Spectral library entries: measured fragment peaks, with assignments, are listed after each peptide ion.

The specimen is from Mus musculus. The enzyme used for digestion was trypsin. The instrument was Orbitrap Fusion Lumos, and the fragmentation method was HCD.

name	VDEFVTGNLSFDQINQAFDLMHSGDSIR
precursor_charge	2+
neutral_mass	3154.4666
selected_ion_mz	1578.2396
#mz intensity ion
120.0806 19 imm. F
138.0551 5
158.0923 5 y1-NH3
169.0970 7
173.1283 12 int VT-CO
175.1187 28 y1
178.2006 51
178.2071 9
183.1128 4 int VT-H2O
187.1075 11 a2
201.1232 16 int VT
215.1025 49 b2
217.0819 6 int DE-CO
219.1490 11 int FV-CO
225.0980 7 int HS
231.1129 5
235.1078 5 int SF
240.1339 7
243.1086 6 int NQ
244.0923 7 int DQ
245.0766 35 int DE
247.1438 6 int FV
249.1233 11 int EF-CO
263.1030 5 int FD
273.1191 17 int TGN
277.1181 13 int EF
288.2030 5 y2
309.1549 5
316.1501 7 a3
327.1663 7
330.1813 8 int FVT-H2O
344.1452 65 b3
346.1390 5
347.1209 5 int SGDS
348.1914 8 int FVT
350.1341 6 int SFD
355.1613 7
358.1763 6 int EFV-H2O
358.2086 7 y3-NH3
372.1877 8 int VTGN
374.1345 9 int DEF-H2O
375.2350 73 y3
376.1860 5 int EFV
382.1900 5 int LMH
386.2032 13 int TGNL
391.1612 6 int FDQ
392.1452 41 int DEF
397.1464 5 int HSGD
398.1925 8
440.2506 5
445.2084 7
446.1914 7
463.2187 24 a4
473.2029 6 b4-H2O
473.2345 5 y4-NH3
485.2721 5
490.2616 5 y4
491.2136 37 b4
547.2833 21 y5
559.2137 5
574.2509 9
579.2509 5
591.2798 7
634.3152 46 y6
641.2709 5
711.3431 6
728.2997 6
730.3413 4 b7-H2O
736.3336 7
754.3484 13 y7-NH3
771.3740 52 y7
846.3678 8
863.3958 5
902.4146 32 y8
975.4749 7 b9
997.4885 10 y9-H2O
998.4800 10 y9-NH3
1015.4985 100 y9
1113.5057 7 y10-NH3
1130.5250 21 y10
1131.5266 24 y10 13C
1260.5681 4 y11-NH3
1277.5948 23 y11
1278.5985 24 y11 13C
1288.5906 6
1348.6283 18 y12
1349.6333 40
1459.6682 8 y13-NH3
1460.6680 11 y13-NH3 13C
1476.6843 9 y13
1477.6934 11 y13 13C
1573.7053 7 y14-NH3
1590.7329 19 y14
1591.7358 30 y14 13C
1703.8156 6 y15
1704.8184 13
1815.8600 8
1831.8798 9 y16
1832.8771 14 y16 13C
1931.8944 5
Confidence in the match: 99%

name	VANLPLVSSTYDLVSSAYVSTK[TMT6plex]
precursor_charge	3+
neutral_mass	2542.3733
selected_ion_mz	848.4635
#mz intensity ion
120.0807 8
136.0756 26 imm. Y
143.1178 7 a2
155.0812 3
171.1127 12 b2
178.2007 20
178.2073 3
183.1490 11 int LP-CO
185.1650 3
186.0871 5 int AN
200.1392 6 int NL-CO
201.1235 3 int DL-CO
207.1129 3
211.1441 14 int LP
226.1188 3
228.0977 5
228.1339 4 int NL
229.1179 3 int DL
230.1700 29 whole tag
235.1439 6 int YV-CO
238.1184 3
263.1393 3 int YV
279.0974 5 int YD
285.1557 47 b3
299.1714 5 int ANL
310.2125 11 int PLV
327.1659 4
329.2379 3
339.2028 3
353.2184 5
370.2450 14 a4
376.2757 50 y1
379.2334 5
380.1450 5 int TYD
381.1769 3
397.2445 5 int PLVS
398.2401 13 b4
409.1718 4 int SSAY
409.2817 3
459.3133 3 y2-H2O
467.1777 3 int STYD
477.3234 36 y2
489.3596 5
492.2812 3
495.2929 3 b5
515.3033 4
518.1910 3
523.3439 3
528.3341 8
536.2010 3
546.3450 7 y3-H2O
549.3042 3
554.2094 12
563.3544 3
564.3553 100 y3
567.3133 3
586.3403 4
588.3554 3
591.3500 5 b6-NH3
594.3603 3
608.3764 7 b6
624.3917 5
631.2723 3
645.4121 3 y4-H2O
649.2822 5
652.3872 3
662.4233 3
663.3816 3
663.4236 54 y4
667.2930 6
679.4507 3 a7
690.4175 7 b7-NH3
699.4220 4
707.4447 16 b7
737.4758 4
748.3500 3
766.3606 5
770.4592 3
782.4011 4
789.4471 4
826.4868 45 y5
845.4036 4
863.4139 26
897.5234 10 y6
903.5380 3
948.5046 4
958.4844 5
976.4965 10
984.5551 9 y7
1001.4977 3
1035.5657 3
1071.5875 23 y8
1075.5658 6
1076.5684 6
1083.5978 5
1170.6578 4 y9
1240.7828 5
1260.6465 13 b12
1261.6481 16 b12 13C
1373.7308 5 b13
Confidence in the match: 99%

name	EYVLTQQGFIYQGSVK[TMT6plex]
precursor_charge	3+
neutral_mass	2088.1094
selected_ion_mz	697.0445
#mz intensity ion
120.0808 20 imm. F
136.0757 59 imm. Y
159.1128 2
168.0767 2
169.0609 2
177.1023 3 int GF-CO
178.2004 10
178.2070 3
181.0971 8
185.1649 2 int VL-CO
186.0873 5 int QG
188.0705 3
197.1285 2 int LT-H2O
205.0972 4 int GF
212.1030 3 int TQ-H2O
213.1599 2 int VL
215.1391 4 int LT
230.1135 6 int TQ
230.1703 17 whole tag
233.1650 2
235.1441 2 int YV-CO
239.1138 2
240.0980 5
247.1078 8
249.1599 4 int IY-CO
257.1246 4 int QQ
263.1395 2 int YV
265.1186 33 a2
275.1029 9 b2-H2O
277.1548 2 int IY
292.1295 13 int YQ
293.1135 27 b2
296.1974 2 int VLT-H2O
297.1195 6
309.1559 2
314.1463 2 int QQG
314.2077 2 int VLT
318.1815 3 int GFI
325.1875 3 int LTQ-H2O
333.1562 7 int QGF
341.1460 2
343.1981 2 int LTQ
346.1766 4
349.1514 2 int YQG
358.1728 3 int TQQ
365.2270 8 y5-H2O++
374.1716 9 b3-H2O
376.2762 69 y1
392.1821 12 b3
399.1667 3
401.2188 3
415.1942 4 int TQQG
416.1937 7
429.2139 2
444.1883 5
446.2403 2 int QGFI
459.2612 2
461.2158 2 int QQGF
471.2569 2 int LTQQ
475.3447 28 y2
487.2559 4 b4-H2O
490.2907 2
505.2665 3 b4
517.2413 2
528.2789 3
534.2683 2
545.2357 2
562.2629 2
562.3768 27 y3
570.2922 3
588.3036 5 b5-H2O
601.3882 7 y4-H2O
603.3741 4
606.3145 2 b5
610.4131 2
618.3958 2
619.3981 100 y4
657.3353 2
658.3233 2
674.4113 3
675.3466 2
712.4207 2
716.3629 2 b6-H2O
725.4407 4
729.4464 6 y5-H2O
730.4305 24 y5-NH3
734.3744 2 b6
747.4570 25 y5
789.4374 4
844.4193 2 b7-H2O
875.4825 6
884.4164 2
892.5107 4 y6-H2O
901.4417 7 b8-H2O
910.5200 28 y6
919.4532 5 b8
1006.5798 2 y7-NH3
1023.6035 5 y7
1066.5208 2 b9
1227.6937 2 y9
Confidence in the match: 99%

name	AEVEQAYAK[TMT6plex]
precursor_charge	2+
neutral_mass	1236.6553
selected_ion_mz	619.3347
#mz intensity ion
136.0758 10 imm. Y
143.0816 1
147.0765 1
155.0817 5
155.1180 2
172.1082 1 int QA-CO
173.0922 20 a2
173.1498 2
176.1598 1
178.2016 9
182.0926 2
183.0767 1 b2-H2O
183.1129 3
200.1033 4 int QA
201.0872 59 b2
201.1236 10 int EV-CO
207.1131 3 int AY-CO
211.1078 3 int EV-H2O
212.1032 2
219.1164 3
227.1029 2
229.1185 17 int EV
230.1704 35 whole tag
235.1079 3 int AY
240.0981 14 int EQ-H2O
241.0818 2
246.1450 3
248.1809 1
254.1505 1
255.1344 2
258.1088 9 int EQ
272.1246 2
272.1610 2 a3
282.1451 2 b3-H2O
283.1404 2
284.1243 1
294.1087 1
300.1558 16 b3
305.6920 1
311.1354 13 int EQA-H2O
311.1720 2
312.1193 3
313.2439 1
329.1461 5 int EQA
330.1299 2
330.2706 2
339.1665 2 int VEQ-H2O
340.1506 2 int EVE-H2O
346.1407 2
357.1408 1
357.1774 8 int VEQ
358.1618 1 int EVE
359.2497 2 y1-NH3
363.1667 3 int QAY
375.1703 2
375.2734 1
376.2763 63 y1
382.1730 2
383.1567 2
383.1931 2
386.1566 2
396.2348 7
400.1834 1
401.2033 2 a4
410.2038 1
411.1878 2 b4-H2O
428.2147 3 int VEQA
429.1772 2
429.1987 5 b4
433.2977 3
447.3135 83 y2
489.3606 3
490.3193 7
505.3186 2
511.2155 1
539.2467 1 b5-H2O
546.3816 1
557.2573 2 b5
587.3579 3
592.3660 2 y3-H2O
601.3515 19
604.3873 1
610.3766 100 y3
617.4185 2
628.2937 2 b6
663.4021 1 y4-H2O
681.4136 83 y4
748.4045 2
749.4075 3
750.4095 3
791.4617 4
792.4457 22 y5-NH3
809.4720 28 y5
862.4893 2
903.4769 6
920.5038 6 y6-H2O
921.4893 2 y6-NH3
938.5141 18 y6
991.5519 2
1037.5819 4 y7
Confidence in the match: 99%

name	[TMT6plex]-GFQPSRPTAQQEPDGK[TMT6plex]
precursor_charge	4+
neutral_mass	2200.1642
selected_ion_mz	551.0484
#mz intensity ion
171.1127 5
178.2004 10
178.2068 2
185.0920 4 int PS
190.0532 4
209.0920 3
213.0869 7 int PD
227.1754 3
230.1701 23 whole tag
240.0979 4 int QE-H2O
241.0817 11
258.1084 4 int QE
284.1971 4
287.1917 5 b1
314.1863 3 y4-H2O++
319.0954 2
323.1921 29 y4++
324.1669 2
341.1941 2 int PSR
345.1972 5
352.1135 3
376.2758 14 y1
406.2656 6 a2
432.2945 3
433.2973 73 y2
434.2602 17 b2
451.2868 19
451.7558 11 b6++
458.2817 3
473.3286 4
490.3195 3
497.2915 4
530.3135 6 y3-H2O
533.2883 2
534.3238 5 a3
536.8091 5
541.8016 5 b8-H2O++
542.2963 3 b8-NH3++
548.3244 53 y3
562.3190 23 b3
563.8138 4
564.3132 9
570.3819 4
572.3276 35
577.3196 3 b9-H2O++
577.8138 4 b9-NH3++
585.8336 4
586.3250 38 b9++
587.3712 3
594.8384 25
618.3766 6
627.3613 5 y4-H2O
636.3568 44
641.3458 3 b10-H2O++
644.3903 4
645.3770 100 y4
649.8561 3
650.3541 69 b10++
658.8673 17
684.4245 3
691.8748 3
700.3859 36
705.8710 4 b11-NH3++
710.3952 4
713.8864 3
714.3835 35 b11++
719.4250 16
738.3902 8
746.4024 3 b5
755.4142 4
756.4048 6 y5-H2O
756.8959 3
757.4763 4
764.9070 24
770.3929 2 b12-NH3++
774.4195 3 y5
778.9048 14 b12++
818.4941 3
838.4554 3
847.4722 3
849.4220 5
866.4477 3
872.5032 2
885.4771 11 b6-NH3
943.5402 5
946.5496 5
947.5472 8
967.4984 3
995.4888 2
1114.5758 3
1142.5731 3
1154.6144 3 b9-NH3
1242.6302 3
1245.6484 2
1271.7073 2 a10
1299.6929 5 b10
1371.6816 4
1373.6871 3
1374.6875 5
1402.6871 2
Confidence in the match: 99%

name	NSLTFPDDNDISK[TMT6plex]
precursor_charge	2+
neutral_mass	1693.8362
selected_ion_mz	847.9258
#mz intensity ion
120.0807 11 imm. F
125.8405 2
125.9517 3
156.0768 2
157.0607 4
173.1284 4 int SL-CO
174.0872 15 a2
178.1996 8
178.2062 5
184.0715 7 b2-H2O
185.0920 5 int PD-CO
187.1439 2 int LT-CO
197.1285 2 int LT-H2O
201.1233 3 int SL
202.0822 28 b2
203.1178 2
213.0869 6 int PD
215.1390 6 int LT
217.0973 2
221.1284 7 int TF-CO
226.1185 2
229.1181 2 int DI
230.1700 26 whole tag
231.1126 3 int TF-H2O
238.1185 3
249.1232 3 int TF
262.1183 4
266.1500 2
269.1608 3
270.1451 3
279.1453 5
280.1294 3
284.1604 14 int SLT-H2O
286.1186 2
287.1711 2 a3
294.1449 2
297.1558 12 b3-H2O
298.1400 4 b3-NH3
302.1710 5 int SLT
304.1292 3
315.1663 20 b3
328.1139 9 int PDD
349.1506 2
353.1815 2
363.1665 2
376.2757 25 y1
380.1929 8
381.1769 13
398.2034 28 b4-H2O
399.1867 4 b4-NH3
414.1776 2
416.2140 7 b4
425.1315 2
432.1880 3
433.2977 2
442.1568 4 int PDDN
443.1401 2
445.2967 2 y2-H2O
460.1307 2 int DDND
463.3078 58 y2
469.2969 2
500.2512 4
517.2773 2
523.1498 2
539.1713 2
540.1570 4
557.1838 19 int PDDND
558.2784 2 y8-NH3++
558.7756 2 y8-NH3++ 13C
566.7860 3 y8++
567.2887 6
576.3917 38 y3
625.2451 2
640.8231 2
642.2724 2
688.4188 2
691.4186 11 y4
788.4367 3 y5-NH3
794.9713 6
805.4077 2
805.4612 20 y5
903.4671 2 y6-NH3
920.4875 19 y6
976.4418 2
978.4563 2
1007.5627 2
1017.5045 2 y7-H2O
1018.4913 4 y7-NH3
1035.5138 14 y7
1036.5170 14 y7 13C
1046.4955 2
1114.5573 3 y8-H2O
1115.5514 10 y8-NH3
1132.5664 58 y8
1133.5696 100
1262.6273 2
1279.6356 6 y9
1280.6383 20
1380.6794 3 y10
1381.6848 12
Confidence in the match: 99%